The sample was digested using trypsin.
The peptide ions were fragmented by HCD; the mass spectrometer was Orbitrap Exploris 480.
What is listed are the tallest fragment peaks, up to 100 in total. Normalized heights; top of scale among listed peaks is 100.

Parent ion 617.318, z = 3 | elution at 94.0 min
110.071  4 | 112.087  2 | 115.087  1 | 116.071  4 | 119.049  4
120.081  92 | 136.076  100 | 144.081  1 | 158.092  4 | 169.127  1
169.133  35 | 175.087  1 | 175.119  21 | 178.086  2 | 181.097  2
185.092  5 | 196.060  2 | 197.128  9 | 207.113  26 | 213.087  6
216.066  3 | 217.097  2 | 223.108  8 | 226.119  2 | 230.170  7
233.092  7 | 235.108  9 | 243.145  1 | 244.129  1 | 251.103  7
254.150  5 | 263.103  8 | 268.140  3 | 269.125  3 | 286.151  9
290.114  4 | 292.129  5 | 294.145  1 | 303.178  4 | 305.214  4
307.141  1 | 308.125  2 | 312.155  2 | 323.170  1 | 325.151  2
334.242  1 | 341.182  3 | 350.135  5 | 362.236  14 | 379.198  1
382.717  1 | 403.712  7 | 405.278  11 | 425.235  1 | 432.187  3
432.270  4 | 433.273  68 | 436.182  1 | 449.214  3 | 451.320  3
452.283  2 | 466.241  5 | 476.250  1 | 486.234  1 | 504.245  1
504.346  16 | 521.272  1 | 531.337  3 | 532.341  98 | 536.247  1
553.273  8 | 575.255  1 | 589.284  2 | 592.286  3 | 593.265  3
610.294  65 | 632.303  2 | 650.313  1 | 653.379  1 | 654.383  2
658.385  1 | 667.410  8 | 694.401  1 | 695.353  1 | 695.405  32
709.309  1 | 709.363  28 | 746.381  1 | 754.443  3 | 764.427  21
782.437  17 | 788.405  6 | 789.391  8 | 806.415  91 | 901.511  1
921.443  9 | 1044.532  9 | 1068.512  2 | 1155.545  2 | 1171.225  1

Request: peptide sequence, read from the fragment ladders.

Neutral mass 1848.932 Da (precursor m/z 617.318, 3+).

y ions read from the C-terminal end; the starting point is water plus a proton (19.018):
y1 175.119: +156.101 = R
y2 303.178: +128.059 = Q
y3 466.241: +163.063 = Y
y4 553.273: +87.032 = S
y5 610.294: +57.021 = G
y6 709.363: +99.069 = V
y7 806.415: +97.052 = P
y8 921.443: +115.028 = D
y9 1068.512: +147.069 = F
y10 1155.545: +87.033 = S
The gap from the last y ion to the whole peptide (MH+) is 694.39, which corresponds to an unread stretch

b-ion series, N-terminus onward, starting at 1.007 (a proton):
b1 362.236: +361.229 = G with the terminal +304.21
b2 433.273: +71.037 = A
b3 532.341: +99.068 = V
b4 695.405: +163.064 = Y
b5 782.437: +87.032 = S
b7 1044.532: +262.095 = a gap that could be D + F, or M + M

The peptide in the match is [+304.2071]-GAVYSFDPVGSYQR, at 1848.933 Da by calculation.

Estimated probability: 99%
Annotated peaks:
112.09	Imm-R-NH3
120.08	Imm-F
136.08	Imm-Y
158.09	y1-NH3
169.13	int(PV-CO)
175.12	y1
185.09	int(DP-CO)
197.13	int(PV)
207.11	int(SF-CO)
213.09	int(DP)
217.10	int(SF-H2O)
223.11	int(YS-CO)
226.12	int(VGS-H2O)
233.09	int(YS-H2O)
235.11	int(SF)
244.13	int(VGS)
251.10	int(YS)
254.15	int(PVG)
263.10	int(FD)
286.15	y2-NH3
290.11	int(GSY-H2O)
292.13	int(YQ)
303.18	y2
305.21	tag ion
308.13	int(GSY)
312.16	int(DPV)
334.24	a1
341.18	int(PVGS)
350.14	int(SFD)
362.24	b1
403.71	y7(2+)
405.28	a2
433.27	b2
436.18	int(GSYQ)
449.21	y3-NH3
466.24	y3
504.25	int(PVGSY)
504.35	a3
532.34	b3
536.25	y4-NH3
553.27	y4
592.29	y5-H2O
593.27	y5-NH3
610.29	y5
632.30	int(PVGSYQ)
667.41	a4
695.41	b4
709.36	y6
754.44	a5
764.43	b5-H2O
782.44	b5
788.41	y7-H2O
789.39	y7-NH3
806.42	y7
921.44	y8
1044.53	b7
1068.51	y9
1155.55	y10